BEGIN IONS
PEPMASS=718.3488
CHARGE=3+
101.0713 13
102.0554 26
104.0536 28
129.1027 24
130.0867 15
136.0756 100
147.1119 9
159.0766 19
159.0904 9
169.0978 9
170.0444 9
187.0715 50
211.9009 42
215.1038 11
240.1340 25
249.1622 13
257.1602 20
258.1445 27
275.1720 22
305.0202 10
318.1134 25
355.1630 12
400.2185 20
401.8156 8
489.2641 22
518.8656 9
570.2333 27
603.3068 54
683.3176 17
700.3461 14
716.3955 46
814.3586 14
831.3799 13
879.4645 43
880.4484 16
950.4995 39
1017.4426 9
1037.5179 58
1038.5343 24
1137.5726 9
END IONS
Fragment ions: 136.0756 is imm. Y; 1037.5179 is y9; 603.3068 is y5; 187.0715 is internal GE; 716.3955 is y6; 879.4645 is y7; 950.4995 is y8; 104.0536 is imm. M; 570.2333 is b5-NH3; 258.1445 is y2-NH3; 102.0554 is imm. E; 318.1134 is internal MGE; 129.1027 is y1-H2O; 489.2641 is y4; 275.1720 is y2; 257.1602 is y2-H2O; 400.2185 is y3-H2O; 159.0766 is internal AS; 683.3176 is b6-NH3; 130.0867 is y1-NH3; 814.3586 is b7-NH3; 700.3461 is b6; 101.0713 is a1; 831.3799 is b7; 215.1038 is internal AE(me); 159.0904 is imm. W; 1017.4426 is b9; 147.1119 is y1
Plausible peptides:
1) QASNWLMGEVSAYLNAE(me)QK, 0.90
Elemental formula: C94H145N25O31S
Calculated mass: 2152.0259 Da
Precursor mass error: -0.6 ppm
Bonds covered: 11 of 18
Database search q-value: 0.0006
Neutral mass: 2152.025 Da

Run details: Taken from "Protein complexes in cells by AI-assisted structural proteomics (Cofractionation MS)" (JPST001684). Biological source: Bacillus subtilis subsp. subtilis str. 168. Recorded for this sample: strain: 168. Protein digestion was performed with trypsin. The mass spectrometer was Q Exactive.